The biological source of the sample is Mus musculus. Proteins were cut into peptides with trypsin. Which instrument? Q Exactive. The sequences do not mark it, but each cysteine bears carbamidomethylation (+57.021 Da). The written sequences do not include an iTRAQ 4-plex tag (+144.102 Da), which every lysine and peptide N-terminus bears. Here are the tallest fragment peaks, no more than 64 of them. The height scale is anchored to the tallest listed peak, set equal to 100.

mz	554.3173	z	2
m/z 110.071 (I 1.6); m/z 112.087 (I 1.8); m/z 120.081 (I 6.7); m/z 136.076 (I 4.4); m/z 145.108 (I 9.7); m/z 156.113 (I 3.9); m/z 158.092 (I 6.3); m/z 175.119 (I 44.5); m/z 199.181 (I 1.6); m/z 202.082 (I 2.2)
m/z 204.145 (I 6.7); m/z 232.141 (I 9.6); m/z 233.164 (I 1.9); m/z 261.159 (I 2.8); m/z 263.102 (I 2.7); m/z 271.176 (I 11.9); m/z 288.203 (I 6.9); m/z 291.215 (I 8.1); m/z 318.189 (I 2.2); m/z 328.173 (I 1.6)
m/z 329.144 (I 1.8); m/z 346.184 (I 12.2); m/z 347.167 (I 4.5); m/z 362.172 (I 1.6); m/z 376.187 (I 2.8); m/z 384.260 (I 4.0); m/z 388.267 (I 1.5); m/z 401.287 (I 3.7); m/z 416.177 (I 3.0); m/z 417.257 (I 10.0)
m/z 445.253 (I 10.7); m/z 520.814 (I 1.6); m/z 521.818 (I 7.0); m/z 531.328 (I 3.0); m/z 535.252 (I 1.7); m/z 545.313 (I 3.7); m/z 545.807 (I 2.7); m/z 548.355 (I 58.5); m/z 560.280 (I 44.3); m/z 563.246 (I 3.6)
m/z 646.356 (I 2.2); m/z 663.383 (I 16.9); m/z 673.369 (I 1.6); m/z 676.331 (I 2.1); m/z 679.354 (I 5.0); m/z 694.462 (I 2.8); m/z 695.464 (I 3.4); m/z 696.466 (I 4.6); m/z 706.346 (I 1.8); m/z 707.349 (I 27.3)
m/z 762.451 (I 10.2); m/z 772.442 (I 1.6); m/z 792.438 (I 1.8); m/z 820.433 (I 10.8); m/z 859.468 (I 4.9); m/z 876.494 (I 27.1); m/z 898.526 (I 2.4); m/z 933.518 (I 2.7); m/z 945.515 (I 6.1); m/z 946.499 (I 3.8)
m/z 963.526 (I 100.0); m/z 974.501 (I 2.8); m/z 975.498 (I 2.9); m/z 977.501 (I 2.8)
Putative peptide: SNVDFLLR
Est. probability: 99%
Next best: nothing close
Modifications: only the fixed ones | Chemical formula: C47[13C]3H82N13[15N]O14 | Calculated mass: 1106.6206 Da | Precursor error: -0.5 ppm | Share of listed intensity explained: 68% | Cleavages seen: 7 of 7 | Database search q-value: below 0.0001 | From protein: Methylcrotonoyl-CoA carboxylase subunit alpha, mitochondrial (Mccc1, Q99MR8) | Protein positions: 461-468 | Taxon: Mus musculus | Observed mass: 1106.620 Da | Order taken from the database: none
Fragment ions: {"112.087": "imm R-NH3", "120.081": "imm F", "145.108": "whole tag", "158.092": "y1-NH3", "175.119": "y1", "204.145": "a1", "232.141": "b1", "233.164": "int. FL-CO", "261.159": "int. FL", "263.102": "int. DF", "271.176": "y2-NH3", "288.203": "y2", "318.189": "a2", "328.173": "b2-H2O", "329.144": "int. NVD", "346.184": "b2", "362.172": "int. VDF", "376.187": "int. DFL", "384.260": "y3-NH3", "401.287": "y3", "417.257": "a3", "445.253": "b3", "531.328": "y4-NH3", "545.313": "precursor-H2O^2+", "545.807": "precursor-NH3^2+", "548.355": "y4", "560.280": "b4", "646.356": "y5-NH3", "663.383": "y5", "679.354": "a5", "707.349": "b5", "762.451": "y6", "792.438": "a6", "820.433": "b6", "859.468": "y7-NH3", "876.494": "y7", "933.518": "b7"}